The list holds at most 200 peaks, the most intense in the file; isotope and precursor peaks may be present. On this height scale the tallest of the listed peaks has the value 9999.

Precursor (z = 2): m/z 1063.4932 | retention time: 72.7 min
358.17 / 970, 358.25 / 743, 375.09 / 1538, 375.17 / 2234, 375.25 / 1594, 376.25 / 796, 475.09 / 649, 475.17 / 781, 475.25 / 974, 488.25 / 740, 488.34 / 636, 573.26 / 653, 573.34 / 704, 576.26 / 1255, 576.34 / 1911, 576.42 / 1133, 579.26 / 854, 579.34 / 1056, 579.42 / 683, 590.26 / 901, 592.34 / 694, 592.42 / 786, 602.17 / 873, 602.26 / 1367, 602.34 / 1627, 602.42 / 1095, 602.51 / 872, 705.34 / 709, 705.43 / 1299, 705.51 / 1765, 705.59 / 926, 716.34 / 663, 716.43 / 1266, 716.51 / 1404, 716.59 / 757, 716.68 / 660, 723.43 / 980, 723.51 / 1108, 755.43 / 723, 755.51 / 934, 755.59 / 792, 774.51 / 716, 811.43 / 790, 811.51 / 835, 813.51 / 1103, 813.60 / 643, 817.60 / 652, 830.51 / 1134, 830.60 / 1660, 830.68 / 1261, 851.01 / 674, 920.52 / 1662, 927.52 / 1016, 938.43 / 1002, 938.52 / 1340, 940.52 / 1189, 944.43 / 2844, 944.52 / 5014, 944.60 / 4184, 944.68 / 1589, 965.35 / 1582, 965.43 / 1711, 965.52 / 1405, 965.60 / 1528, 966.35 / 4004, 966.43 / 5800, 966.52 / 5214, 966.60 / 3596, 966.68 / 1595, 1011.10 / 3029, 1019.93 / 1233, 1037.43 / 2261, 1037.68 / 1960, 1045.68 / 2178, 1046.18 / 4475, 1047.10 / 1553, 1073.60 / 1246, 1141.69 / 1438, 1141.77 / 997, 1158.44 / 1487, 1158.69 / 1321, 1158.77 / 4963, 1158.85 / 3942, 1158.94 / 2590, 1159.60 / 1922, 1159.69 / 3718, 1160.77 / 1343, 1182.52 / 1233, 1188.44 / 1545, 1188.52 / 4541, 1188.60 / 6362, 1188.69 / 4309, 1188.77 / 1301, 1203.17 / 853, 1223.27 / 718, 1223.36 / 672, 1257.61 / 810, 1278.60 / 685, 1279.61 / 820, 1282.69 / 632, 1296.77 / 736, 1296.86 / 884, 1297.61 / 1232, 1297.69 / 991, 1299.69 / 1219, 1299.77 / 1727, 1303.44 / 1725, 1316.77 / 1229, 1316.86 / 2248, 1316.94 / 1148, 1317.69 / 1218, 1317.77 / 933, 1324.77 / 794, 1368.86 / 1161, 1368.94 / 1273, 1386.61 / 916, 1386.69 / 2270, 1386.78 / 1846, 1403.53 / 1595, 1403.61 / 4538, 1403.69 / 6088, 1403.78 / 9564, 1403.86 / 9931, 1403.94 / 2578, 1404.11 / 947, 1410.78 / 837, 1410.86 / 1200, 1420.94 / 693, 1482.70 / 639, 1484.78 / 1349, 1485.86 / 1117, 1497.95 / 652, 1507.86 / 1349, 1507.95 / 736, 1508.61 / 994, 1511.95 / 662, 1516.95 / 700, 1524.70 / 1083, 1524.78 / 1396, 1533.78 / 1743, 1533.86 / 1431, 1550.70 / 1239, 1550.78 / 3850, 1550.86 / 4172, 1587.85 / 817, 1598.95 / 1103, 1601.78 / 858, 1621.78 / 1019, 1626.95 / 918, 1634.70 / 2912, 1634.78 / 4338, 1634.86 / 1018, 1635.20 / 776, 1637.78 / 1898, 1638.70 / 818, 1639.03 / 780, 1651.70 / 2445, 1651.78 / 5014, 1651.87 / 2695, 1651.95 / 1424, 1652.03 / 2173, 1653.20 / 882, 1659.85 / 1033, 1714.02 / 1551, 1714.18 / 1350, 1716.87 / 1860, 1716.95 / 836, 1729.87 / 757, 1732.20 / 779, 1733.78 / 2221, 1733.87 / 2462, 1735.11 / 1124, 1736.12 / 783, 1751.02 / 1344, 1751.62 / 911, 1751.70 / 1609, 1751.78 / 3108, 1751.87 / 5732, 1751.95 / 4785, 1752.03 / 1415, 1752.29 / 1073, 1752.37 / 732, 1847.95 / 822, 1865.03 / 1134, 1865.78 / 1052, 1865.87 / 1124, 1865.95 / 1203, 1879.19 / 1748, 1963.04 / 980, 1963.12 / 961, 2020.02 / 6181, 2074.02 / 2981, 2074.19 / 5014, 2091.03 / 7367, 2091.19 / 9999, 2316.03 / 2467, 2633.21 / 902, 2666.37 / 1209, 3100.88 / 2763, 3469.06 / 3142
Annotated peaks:
375.17	y3+ +NNK
488.25	y4+ +I
602.34	y5+ +N
716.51	y6+ +N
830.60	y7+ +N
944.52	y8+ +N
1073.60	y9+ +E
1188.60	y10+ +D
1316.86	y11+ +Q
1403.86	y12+ +S
1550.86	y13+ +F
1651.78	y14+ +T
1751.02	y15+ +V
475.25	b4+
576.34	b5+ +T
723.51	b6+ +F
938.52	b8+ +SQ
1182.52	b10+ +DE
1296.86	b11+ +N
1410.86	b12+ +N
1524.78	b13+ +N
1639.03	b14+ +N
1751.87	b15+ +I
813.51	y7-NH3+
927.52	y8-NH3+
1299.69	y11-NH3+
1386.69	y12-NH3+
1533.78	y13-NH3+
1634.78	y14-NH3+
817.60	y14-H2O++
705.51	b6-H2O+
920.52	b8-H2O+
1278.60	b11-H2O+
1279.61	b11-NH3+
1507.86	b13-NH3+
1621.78	b14-NH3+
1847.95	b16-H2O+
1963.04	b17-NH3+
358.17	b3-H2O+ or y3-NH3+
1733.78	b15-H2O+ or y15-NH3+
Proposed sequence: IDFVTFSQDENNNNINNK, probability 0.90
Modified residues: none | Elemental formula: C90H136N26O34 | Precursor error: +0.3 ppm | Protein: Peptide deformylase (def, A0AAE2JTC8) | Protein positions: 51-68 | Neutral mass: 2124.972 Da | Order not shown by the fragments: I1-F3, N16-K18

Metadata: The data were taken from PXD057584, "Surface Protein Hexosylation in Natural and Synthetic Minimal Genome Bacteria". Organisms in this study: Mycoplasmoides genitalium G37 and Mycoplasma mycoides subsp. capri str. GM12. Conditions of this sample: strain: JCVI-Syn3A; material: membrane-enriched cell fraction; genotype: synthetic minimal genome; medium: SP4 medium with 3 mg/mL maltose; time: stationary phase; extract: trypsin/Lys-C digest, C18 cleanup. For digestion, trypsin was used. The peptides were measured on LTQ Orbitrap Velos Pro. MS2 resolution: low (0.5 m/z tolerance).